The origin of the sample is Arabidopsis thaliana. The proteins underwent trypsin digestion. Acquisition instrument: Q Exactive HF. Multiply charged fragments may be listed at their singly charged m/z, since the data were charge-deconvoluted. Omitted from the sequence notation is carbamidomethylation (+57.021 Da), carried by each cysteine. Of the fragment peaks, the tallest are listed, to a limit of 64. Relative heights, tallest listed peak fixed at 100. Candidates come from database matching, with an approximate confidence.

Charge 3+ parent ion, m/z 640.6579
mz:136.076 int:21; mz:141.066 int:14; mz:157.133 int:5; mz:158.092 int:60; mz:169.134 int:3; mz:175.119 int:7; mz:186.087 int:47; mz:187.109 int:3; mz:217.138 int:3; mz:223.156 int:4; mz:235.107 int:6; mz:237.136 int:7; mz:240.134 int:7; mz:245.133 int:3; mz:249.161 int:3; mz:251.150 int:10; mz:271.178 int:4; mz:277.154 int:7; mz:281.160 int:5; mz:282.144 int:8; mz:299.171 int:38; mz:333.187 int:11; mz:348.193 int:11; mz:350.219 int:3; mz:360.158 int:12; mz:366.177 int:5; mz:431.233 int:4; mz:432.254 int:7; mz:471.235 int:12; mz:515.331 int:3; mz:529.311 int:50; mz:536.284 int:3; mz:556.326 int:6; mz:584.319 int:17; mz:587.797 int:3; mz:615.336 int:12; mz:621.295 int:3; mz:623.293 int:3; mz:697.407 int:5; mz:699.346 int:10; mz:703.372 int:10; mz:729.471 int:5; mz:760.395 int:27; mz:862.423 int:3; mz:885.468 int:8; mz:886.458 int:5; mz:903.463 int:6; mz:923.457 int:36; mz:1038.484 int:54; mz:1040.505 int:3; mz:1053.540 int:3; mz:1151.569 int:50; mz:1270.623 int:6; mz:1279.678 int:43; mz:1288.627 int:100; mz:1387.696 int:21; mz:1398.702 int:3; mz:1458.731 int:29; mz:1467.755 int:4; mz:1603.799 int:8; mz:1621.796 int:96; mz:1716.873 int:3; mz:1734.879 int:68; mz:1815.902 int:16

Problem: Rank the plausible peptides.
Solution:
1. NALYAVHLDYGSSPVGTR, 0.99

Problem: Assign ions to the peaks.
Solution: 175.119 is y1 | 333.187 is y3 | 432.254 is y4 | 529.311 is y5 | 703.372 is y7 | 760.395 is y8 | 923.457 is y9 | 1038.484 is y10 | 1151.569 is y11 | 1288.627 is y12 | 1387.696 is y13 | 1458.731 is y14 | 1621.796 is y15 | 1734.879 is y16 | 903.463 is y17++ | 186.087 is b2 | 299.171 is b3 | 1270.623 is y12-H2O | 1716.873 is y16-H2O | 281.160 is b3-H2O | 282.144 is b3-NH3 | 158.092 is a2 | 271.178 is a3 | 223.156 is int HL-CO | 235.107 is int YA | 237.136 is int VH | 249.161 is int LY-CO | 251.150 is int HL | 277.154 is int LY | 348.193 is int ALY | 350.219 is int VHL | 366.177 is int HLD | 471.235 is int YAVH | 136.076 is Imm-Y

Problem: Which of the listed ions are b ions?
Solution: b2 and b3.

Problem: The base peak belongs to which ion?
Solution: The annotation at m/z 1288.627 is y12, which stands for the last 12 residues (HLDYGSSPVGTR), charge 1+.